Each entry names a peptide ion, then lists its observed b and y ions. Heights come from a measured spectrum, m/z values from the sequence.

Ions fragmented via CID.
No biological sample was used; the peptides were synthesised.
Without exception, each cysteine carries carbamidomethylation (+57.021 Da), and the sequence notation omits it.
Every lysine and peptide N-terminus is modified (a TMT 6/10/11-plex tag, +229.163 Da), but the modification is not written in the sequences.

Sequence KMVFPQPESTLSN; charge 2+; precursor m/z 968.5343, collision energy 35
521.257 2 y5
587.428 21 b1
595.362 41 b6^2
643.888 2 b7^2
708.410 34 b8^2
718.469 22 b2
747.352 29 y7
751.926 25 b9^2
802.450 54 b10^2
817.537 87 b3
858.992 67 b11^2
875.411 2 y8
902.508 89 b12^2
964.605 2 b4
1061.658 2 b5
1119.532 18 y10
1189.717 100 b6
1218.600 2 y11
1349.641 2 y12
1415.812 9 b8
1502.844 3 b9
1603.892 2 b10

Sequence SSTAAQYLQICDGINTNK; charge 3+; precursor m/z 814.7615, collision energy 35
376.276 17 y1
438.261 1 y6^2
490.319 33 y2
495.775 2 y7^2
505.282 3 b3
575.790 8 y8^2
576.319 11 b4
591.366 28 y3
632.332 13 y9^2
647.356 100 b5
696.361 6 y10^2
705.409 69 y4
752.903 5 y11^2
775.415 42 b6
818.493 2 y5
834.435 2 y12^2
875.515 21 y6
898.464 2 y13^2
938.478 33 b7
969.501 3 y15^2
990.542 14 y7
1051.562 33 b8
1063.541 2 y17^2
1150.572 24 y8
1179.621 32 b9
1263.656 6 y9
1292.705 30 b10
1391.715 3 y10
1452.735 4 b11
1567.762 3 b12
1624.784 2 b13
1737.868 2 b14

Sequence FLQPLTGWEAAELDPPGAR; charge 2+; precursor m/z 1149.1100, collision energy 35
377.239 27 b1
490.323 42 b2
497.283 6 y5
612.310 4 y6
618.381 4 b3
684.831 6 y13^2
725.394 7 y7
840.423 1 y16^2
854.437 4 y8
925.474 10 y9
986.587 1 b7
996.511 18 y10
1125.553 18 y11
1301.709 4 b9
1311.633 12 y12
1368.654 12 y13
1469.702 16 y14
1572.826 3 b12
1582.786 3 y15
1679.839 100 y16
1685.910 1 b13
1800.937 3 b14
1807.897 15 y17
1920.981 22 y18

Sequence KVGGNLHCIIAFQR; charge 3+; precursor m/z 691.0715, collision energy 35
294.218 5 b1^2
303.178 3 y2
343.752 8 b2^2
372.263 3 b3^2
400.773 6 b4^2
450.246 17 y3
454.245 2 y7^2
457.795 52 b5^2
514.337 63 b6^2
521.283 33 y4
522.774 24 y8^2
579.316 5 y9^2
582.866 94 b7^2
587.428 21 b1
634.367 49 y5
636.338 10 y10^2
662.882 90 b8^2
664.848 14 y11^2
686.497 3 b2
719.424 57 b9^2
742.893 3 y13^2
743.518 10 b3
747.451 49 y6
775.966 49 b10^2
800.539 6 b4
811.484 52 b11^2
885.018 13 b12^2
907.482 100 y7
914.582 21 b5
949.048 40 b13^2
1027.666 32 b6
1044.541 35 y8
1157.625 5 y9
1164.725 3 b7
1385.711 2 y12
1484.779 3 y13

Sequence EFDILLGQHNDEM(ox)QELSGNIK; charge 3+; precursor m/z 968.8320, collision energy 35
359.213 7 b1
376.276 43 y1
489.360 17 y2
506.281 5 b2
603.403 14 y3
621.308 90 b3
632.842 2 y9^2
641.853 21 b9^2
660.424 55 y4
698.875 17 b10^2
734.392 38 b4
747.456 100 y5
756.388 69 b11^2
811.898 12 y12^2
820.910 62 b12^2
847.476 71 b5
860.540 62 y6
880.428 33 y13^2
894.427 17 b13^2
944.457 7 y14^2
958.456 10 b14^2
960.560 17 b6
972.968 5 y15^2
989.583 26 y7
1017.582 14 b7
1022.978 60 b15^2
1029.510 19 y16^2
1079.520 45 b16^2
1086.052 12 y17^2
1117.641 29 y8
1123.036 14 b17^2
1142.594 40 y18^2
1145.640 45 b8
1151.547 7 b18^2
1200.107 7 y19^2
1208.568 21 b19^2
1264.677 24 y9
1273.642 2 y20^2
1282.699 12 b9
1393.719 10 y10
1396.742 2 b10
1508.746 7 y11
1511.769 7 b11
1622.789 10 y12
1640.812 2 b12

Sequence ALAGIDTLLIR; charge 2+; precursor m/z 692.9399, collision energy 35
288.203 3 y2
301.207 9 b1
401.287 2 y3
414.291 13 b2
485.328 9 b3
486.298 3 y9^2
514.371 4 y4
542.350 12 b4
615.419 100 y5
655.434 19 b5
730.446 16 y6
770.461 75 b6
843.530 3 y7
871.509 4 b7
900.551 10 y8
971.588 11 y9
984.593 6 b8
1084.672 10 y10
1097.677 8 b9
1210.761 9 b10

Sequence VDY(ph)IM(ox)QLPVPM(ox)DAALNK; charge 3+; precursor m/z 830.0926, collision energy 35
376.276 12 y1
430.756 3 y6^2
444.266 1 b2
490.319 14 y2
504.273 1 y7^2
552.800 100 y8^2
602.334 2 y9^2
603.403 13 y3
650.860 81 y10^2
674.440 10 y4
687.295 3 b3
707.402 19 y11^2
745.477 6 y5
771.432 5 y12^2
800.379 12 b4
844.949 2 y13^2
860.504 6 y6
901.491 2 y14^2
947.415 6 b5
1007.539 2 y7
1075.473 13 b6
1104.592 50 y8
1188.557 59 b7
1203.661 1 y9
1285.610 1 b8
1300.713 18 y10
1384.678 48 b9

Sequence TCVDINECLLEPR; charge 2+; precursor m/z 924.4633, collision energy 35
272.172 17 y2
331.218 6 b1
401.214 3 y3
491.249 12 b2
514.298 3 y4
590.317 10 b3
627.382 5 y5
705.344 100 b4
787.413 26 y6
818.428 19 b5
916.456 7 y7
932.471 8 b6
1030.499 17 y8
1061.513 23 b7
1143.583 78 y9
1221.544 9 b8
1258.610 23 y10
1334.628 12 b9
1357.678 9 y11
1447.712 17 b10
1517.709 15 y12
1576.755 64 b11
1673.808 4 b12

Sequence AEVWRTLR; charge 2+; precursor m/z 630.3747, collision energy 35
273.180 7 y4^2
288.203 13 y2
301.207 20 b1
389.251 20 y3
415.753 20 y6^2
430.250 80 b2
436.253 33 b5^2
486.777 27 b6^2
529.318 87 b3
543.319 100 b7^2
545.352 13 y4
715.398 33 b4
731.431 13 y5
830.500 47 y6
871.499 20 b5
959.542 13 y7
972.546 13 b6
1085.630 87 b7